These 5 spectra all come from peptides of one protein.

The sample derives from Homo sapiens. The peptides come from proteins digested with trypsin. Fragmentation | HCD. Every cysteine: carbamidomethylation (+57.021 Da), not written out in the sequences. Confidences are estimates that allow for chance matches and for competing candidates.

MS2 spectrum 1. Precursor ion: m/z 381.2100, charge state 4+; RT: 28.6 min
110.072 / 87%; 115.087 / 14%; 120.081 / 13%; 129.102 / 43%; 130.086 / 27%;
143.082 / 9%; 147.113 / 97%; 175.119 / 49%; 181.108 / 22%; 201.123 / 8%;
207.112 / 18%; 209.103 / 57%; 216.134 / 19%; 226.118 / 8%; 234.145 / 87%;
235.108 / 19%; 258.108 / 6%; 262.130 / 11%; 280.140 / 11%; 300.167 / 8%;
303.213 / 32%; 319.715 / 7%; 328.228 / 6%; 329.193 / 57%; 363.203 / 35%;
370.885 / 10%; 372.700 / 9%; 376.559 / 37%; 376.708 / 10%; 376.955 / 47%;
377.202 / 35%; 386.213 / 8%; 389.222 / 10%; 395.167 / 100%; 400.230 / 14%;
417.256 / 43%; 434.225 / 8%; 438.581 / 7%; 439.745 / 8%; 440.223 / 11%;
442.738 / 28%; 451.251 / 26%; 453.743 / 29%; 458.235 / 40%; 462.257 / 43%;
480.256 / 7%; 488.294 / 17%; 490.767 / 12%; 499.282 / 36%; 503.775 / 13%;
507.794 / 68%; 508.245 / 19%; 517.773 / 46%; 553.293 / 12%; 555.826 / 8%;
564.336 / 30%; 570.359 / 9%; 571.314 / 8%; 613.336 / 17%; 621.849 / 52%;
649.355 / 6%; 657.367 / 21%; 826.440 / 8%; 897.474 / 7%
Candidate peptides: {"HAADLLREQANKR": "almost certain, 99%"}
Fragment matches: 110.072 [Imm-H], 115.087 [int. AA-CO], 143.082 [int. AA], 175.119 [y1], 181.108 [a2], 209.103 [b2], 258.108 [int. EQ], 262.130 [b3-H2O], 280.140 [b3], 300.167 [y5-NH3 2+], 303.213 [y2], 376.559 [y9 3+], 376.708 [precursor-H2O 4+], 376.955 [precursor-NH3 4+], 389.222 [b7 2+], 395.167 [b4], 400.230 [y3-NH3], 417.256 [y3], 438.581 [y11 3+], 442.738 [y7-NH3 2+], 451.251 [y7 2+], 453.743 [b8 2+], 462.257 [y12 3+], 488.294 [y4], 499.282 [y8-NH3 2+], 507.794 [y8 2+], 517.773 [b9 2+], 553.293 [b10 2+], 555.826 [y9-NH3 2+], 564.336 [y9 2+], 613.336 [y10-NH3 2+], 621.849 [y10 2+], 657.367 [y11 2+]

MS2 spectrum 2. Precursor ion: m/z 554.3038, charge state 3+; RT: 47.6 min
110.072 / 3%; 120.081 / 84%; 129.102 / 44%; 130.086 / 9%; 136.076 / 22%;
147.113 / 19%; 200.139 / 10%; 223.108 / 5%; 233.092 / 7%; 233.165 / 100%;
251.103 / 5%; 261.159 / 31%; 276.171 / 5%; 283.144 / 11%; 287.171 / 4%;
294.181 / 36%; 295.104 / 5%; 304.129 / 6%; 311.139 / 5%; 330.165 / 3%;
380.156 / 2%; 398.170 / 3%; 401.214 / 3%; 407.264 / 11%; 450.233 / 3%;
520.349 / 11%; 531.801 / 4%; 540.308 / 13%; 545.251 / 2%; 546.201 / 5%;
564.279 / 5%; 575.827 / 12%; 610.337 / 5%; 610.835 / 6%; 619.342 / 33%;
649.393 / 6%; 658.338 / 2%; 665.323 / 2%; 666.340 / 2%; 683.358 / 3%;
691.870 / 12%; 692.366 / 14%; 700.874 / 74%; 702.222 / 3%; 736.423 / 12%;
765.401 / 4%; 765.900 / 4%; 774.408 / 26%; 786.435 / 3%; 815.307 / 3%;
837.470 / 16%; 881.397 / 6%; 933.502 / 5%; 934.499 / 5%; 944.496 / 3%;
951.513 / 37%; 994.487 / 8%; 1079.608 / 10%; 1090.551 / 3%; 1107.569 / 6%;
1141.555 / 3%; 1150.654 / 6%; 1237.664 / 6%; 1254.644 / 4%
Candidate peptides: {"LFYSAKNTSELLFK": "almost certain, 99%"}
Fragment matches: 120.081 [Imm-F], 129.102 [y1-H2O], 130.086 [y1-NH3], 136.076 [Imm-Y], 147.113 [y1], 200.139 [int. AK], 223.108 [int. YS-CO], 233.092 [int. YS-H2O], 233.165 [a2], 251.103 [int. YS], 261.159 [b2], 276.171 [y2-H2O], 283.144 [int. FY-CO], 287.171 [int. SAK], 294.181 [y2], 311.139 [int. FY], 330.165 [int. SEL], 398.170 [int. FYS], 401.214 [int. SAKN], 407.264 [y3], 450.233 [int. YSAK], 520.349 [y4], 540.308 [y9 2+], 564.279 [b5-H2O], 575.827 [y10 2+], 610.337 [y11-H2O 2+], 610.835 [y11-NH3 2+], 619.342 [y11 2+], 649.393 [y5], 691.870 [y12-H2O 2+], 692.366 [y12-H2O 2+ isotope], 700.874 [y12 2+], 736.423 [y6], 765.401 [y13-H2O 2+], 765.900 [y13-NH3 2+], 774.408 [y13 2+], 837.470 [y7], 933.502 [y8-H2O], 934.499 [y8-H2O isotope], 951.513 [y8], 1079.608 [y9], 1141.555 [b10], 1150.654 [y10], 1254.644 [b11]

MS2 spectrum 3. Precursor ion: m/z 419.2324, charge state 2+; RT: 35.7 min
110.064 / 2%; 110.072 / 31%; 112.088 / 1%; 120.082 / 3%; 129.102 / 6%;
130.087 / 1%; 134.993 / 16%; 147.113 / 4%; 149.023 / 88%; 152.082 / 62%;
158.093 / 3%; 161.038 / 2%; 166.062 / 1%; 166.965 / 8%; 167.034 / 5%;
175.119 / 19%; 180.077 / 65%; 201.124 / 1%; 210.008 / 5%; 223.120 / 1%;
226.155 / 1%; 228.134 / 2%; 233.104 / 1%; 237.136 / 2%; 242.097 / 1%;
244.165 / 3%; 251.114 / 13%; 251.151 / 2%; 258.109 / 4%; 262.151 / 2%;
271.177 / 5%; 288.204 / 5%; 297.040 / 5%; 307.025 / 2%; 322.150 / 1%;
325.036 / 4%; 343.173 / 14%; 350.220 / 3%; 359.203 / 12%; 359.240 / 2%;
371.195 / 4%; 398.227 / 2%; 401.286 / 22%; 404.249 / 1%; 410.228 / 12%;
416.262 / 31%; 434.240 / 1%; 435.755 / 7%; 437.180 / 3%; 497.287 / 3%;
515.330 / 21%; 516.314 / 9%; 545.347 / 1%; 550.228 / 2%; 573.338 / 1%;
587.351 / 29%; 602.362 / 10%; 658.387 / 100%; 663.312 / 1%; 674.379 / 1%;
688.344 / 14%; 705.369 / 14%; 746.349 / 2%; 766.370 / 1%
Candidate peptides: {"[+42.0106]-HAADLLR": "almost certain, 99%"}
Fragment matches: 110.072 [Imm-H], 112.088 [Imm-R-NH3], 152.082 [a1], 158.093 [y1-NH3], 175.119 [y1], 180.077 [b1], 223.120 [a2], 233.104 [b2-H2O], 251.114 [b2], 258.109 [int. AAD], 271.177 [y2-NH3], 288.204 [y2], 322.150 [b3], 371.195 [int. AADL], 401.286 [y3], 410.228 [precursor-H2O 2+], 437.180 [b4], 516.314 [y4], 587.351 [y5], 658.387 [y6]

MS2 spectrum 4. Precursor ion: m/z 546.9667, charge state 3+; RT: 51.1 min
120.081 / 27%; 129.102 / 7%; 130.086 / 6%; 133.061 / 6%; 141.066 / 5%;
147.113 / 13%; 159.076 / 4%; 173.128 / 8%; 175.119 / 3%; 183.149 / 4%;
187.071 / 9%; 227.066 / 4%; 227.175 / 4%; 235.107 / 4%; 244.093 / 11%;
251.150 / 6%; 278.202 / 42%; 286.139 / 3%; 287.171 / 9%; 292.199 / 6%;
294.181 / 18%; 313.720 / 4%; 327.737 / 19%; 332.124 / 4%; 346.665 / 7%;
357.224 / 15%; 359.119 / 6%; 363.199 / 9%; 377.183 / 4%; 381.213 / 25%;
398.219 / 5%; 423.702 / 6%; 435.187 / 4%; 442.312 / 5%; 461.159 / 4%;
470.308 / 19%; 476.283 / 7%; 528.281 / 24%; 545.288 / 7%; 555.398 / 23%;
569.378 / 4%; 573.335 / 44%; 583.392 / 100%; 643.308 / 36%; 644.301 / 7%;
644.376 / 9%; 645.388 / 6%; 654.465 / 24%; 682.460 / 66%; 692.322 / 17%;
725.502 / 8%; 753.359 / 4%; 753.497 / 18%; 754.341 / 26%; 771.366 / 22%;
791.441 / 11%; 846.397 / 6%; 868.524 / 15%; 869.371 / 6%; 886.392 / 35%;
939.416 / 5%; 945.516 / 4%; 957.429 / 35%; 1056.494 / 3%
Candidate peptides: {"SLRLLVADQDFSFK": "almost certain, 99%"}
Fragment matches: 120.081 [Imm-F], 129.102 [y1-H2O], 130.086 [y1-NH3], 147.113 [y1], 159.076 [int. AD-CO], 173.128 [a2], 187.071 [int. AD], 227.175 [int. LL], 235.107 [int. FS], 244.093 [int. DQ], 286.139 [int. VAD], 292.199 [b5 2+], 294.181 [y2], 357.224 [b3], 359.119 [int. DQD], 363.199 [y3-H2O], 377.183 [y6-H2O 2+], 381.213 [y3], 435.187 [y7-NH3 2+], 442.312 [a4], 470.308 [b4], 528.281 [y4], 555.398 [a5], 583.392 [b5], 643.308 [y5], 654.465 [a6], 682.460 [b6], 725.502 [a7], 753.359 [y6-H2O], 753.497 [b7], 754.341 [y6-NH3], 771.366 [y6], 868.524 [b8], 869.371 [y7-NH3], 886.392 [y7], 939.416 [y8-H2O], 957.429 [y8], 1056.494 [y9]

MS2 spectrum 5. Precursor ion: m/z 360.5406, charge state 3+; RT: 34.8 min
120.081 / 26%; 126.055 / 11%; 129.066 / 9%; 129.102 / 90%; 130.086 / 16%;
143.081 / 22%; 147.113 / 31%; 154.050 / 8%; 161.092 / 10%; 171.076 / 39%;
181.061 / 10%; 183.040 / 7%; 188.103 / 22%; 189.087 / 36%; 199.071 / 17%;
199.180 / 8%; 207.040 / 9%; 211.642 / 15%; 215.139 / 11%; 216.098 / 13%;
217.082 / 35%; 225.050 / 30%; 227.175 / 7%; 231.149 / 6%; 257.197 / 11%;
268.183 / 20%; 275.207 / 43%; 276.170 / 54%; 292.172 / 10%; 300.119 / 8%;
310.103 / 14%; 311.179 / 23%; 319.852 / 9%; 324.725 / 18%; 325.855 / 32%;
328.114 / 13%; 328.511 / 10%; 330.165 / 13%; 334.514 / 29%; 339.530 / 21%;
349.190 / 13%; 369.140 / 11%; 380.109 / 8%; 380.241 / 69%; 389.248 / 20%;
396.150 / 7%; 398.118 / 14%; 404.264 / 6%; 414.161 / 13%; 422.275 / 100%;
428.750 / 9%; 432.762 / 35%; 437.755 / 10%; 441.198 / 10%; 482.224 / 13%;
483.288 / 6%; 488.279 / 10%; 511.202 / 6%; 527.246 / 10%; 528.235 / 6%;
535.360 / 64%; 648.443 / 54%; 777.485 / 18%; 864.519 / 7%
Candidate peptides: {"NTSELLFKK": "almost certain, 99%"}
Fragment matches: 120.081 [Imm-F], 129.102 [y1-H2O], 130.086 [y1-NH3], 147.113 [y1], 161.092 [int. TS-CO], 171.076 [int. TS-H2O], 188.103 [a2], 189.087 [int. TS], 199.071 [b2-NH3], 199.180 [int. LL-CO], 211.642 [y3 2+], 216.098 [b2], 217.082 [int. SE], 227.175 [int. LL], 257.197 [y2-H2O], 268.183 [y4 2+], 275.207 [y2], 276.170 [int. FK], 324.725 [y5 2+], 330.165 [int. SEL], 380.241 [y6-H2O 2+], 389.248 [y6 2+], 404.264 [y3-H2O], 414.161 [b4-H2O], 422.275 [y3], 432.762 [y7 2+], 483.288 [y8 2+], 527.246 [b5-H2O], 528.235 [b5-NH3], 535.360 [y4], 648.443 [y5], 777.485 [y6], 864.519 [y7]

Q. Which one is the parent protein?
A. Oxidoreductase NAD-binding domain-containing protein 1 (OXNAD1, Q96HP4).

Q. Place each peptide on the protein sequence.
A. SLRLLVADQDFSFK (80-93), HAADLLR (190-196), HAADLLREQANKR (190-202), LFYSAKNTSELLFK (212-225), NTSELLFKK (218-226).

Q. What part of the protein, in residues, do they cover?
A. 42 of its 312 residues (13%).